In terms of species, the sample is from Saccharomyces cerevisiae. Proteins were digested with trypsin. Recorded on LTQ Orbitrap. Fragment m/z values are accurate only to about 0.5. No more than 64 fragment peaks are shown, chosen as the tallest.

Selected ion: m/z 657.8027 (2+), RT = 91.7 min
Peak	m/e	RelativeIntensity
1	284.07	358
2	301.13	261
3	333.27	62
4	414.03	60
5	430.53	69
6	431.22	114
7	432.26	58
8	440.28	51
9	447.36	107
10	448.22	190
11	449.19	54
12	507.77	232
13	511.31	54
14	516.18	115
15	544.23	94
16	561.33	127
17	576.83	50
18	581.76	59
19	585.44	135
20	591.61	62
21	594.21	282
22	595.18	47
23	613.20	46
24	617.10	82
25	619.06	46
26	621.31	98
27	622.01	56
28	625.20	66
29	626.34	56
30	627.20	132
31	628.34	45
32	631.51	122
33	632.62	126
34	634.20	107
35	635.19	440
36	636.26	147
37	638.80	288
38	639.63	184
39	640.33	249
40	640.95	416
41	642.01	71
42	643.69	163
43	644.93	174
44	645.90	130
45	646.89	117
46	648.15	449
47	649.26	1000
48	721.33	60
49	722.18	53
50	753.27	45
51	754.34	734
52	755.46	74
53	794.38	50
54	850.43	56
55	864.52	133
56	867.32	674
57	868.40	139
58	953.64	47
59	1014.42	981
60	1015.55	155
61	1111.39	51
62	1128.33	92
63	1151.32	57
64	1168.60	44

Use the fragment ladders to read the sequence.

The precursor ion (m/z 657.8027, charge 2+) has a neutral mass of 1313.591 Da.

Start at 19.018 (water plus a proton) and follow the y series from the C-terminus:
y(n) 333.27: +314.25 = tentatively K/Q + W, order unknown
y(n) 447.36: +114.09 = N
y(n) 594.21: +146.85 = F
y(n) 754.34: +160.13 = C(+57.02)
y(n) 867.32: +112.98 = L/I
y(n) 1014.42: +147.10 = F
Taking the last y ion from MH+ leaves 300.18 = tentatively H + Y, or N + W, order unknown

b series, reading in from the N-terminus, initial value a proton (1.007):
b2 301.13: +300.12 = tentatively H + Y, or N + W, order unknown
b3 448.22: +147.09 = F
b4 561.33: +113.11 = L/I
b5 721.33: +160.00 = C(+57.02)
b6 868.40: +147.07 = F
b(n) 1168.60: +300.20 = tentatively H + Y, or N + W, order unknown
The whole peptide (MH+ - H2O) lies 127.99 above the last b ion, matching K/Q

Joining the ladders at b 1168.60 and y 333.27: 186.26 = tentatively W, or A + D, or E + G, or S + V, order unknown

Reading, N- to C-terminus: [gap 300.12]FLC(+57.02)FN[gap 186.26](K/Q) (unresolved stretches are given as masses). L stands for leucine or isoleucine, which have the same mass.

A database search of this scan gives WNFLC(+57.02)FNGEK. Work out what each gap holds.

300.12: WN, 300.122 by calculation
186.26: GE, 186.064 by calculation
Whole peptide: calculated 1313.586 Da, measured 1313.591.

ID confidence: confident, 99%
Explained peaks:
333.27 → y3
447.36 → y4
594.21 → y5
754.34 → y6
867.32 → y7
1014.42 → y8
507.77 → y8^2+
301.13 → b2
448.22 → b3
561.33 → b4
721.33 → b5
868.40 → b6
1168.60 → b9
284.07 → b2-NH3
431.22 → b3-NH3
544.23 → b4-NH3
649.26 → precursor-H2O^2+
449.19 → b3 isotope
595.18 → y5 isotope
755.46 → y6 isotope
1015.55 → y8 isotope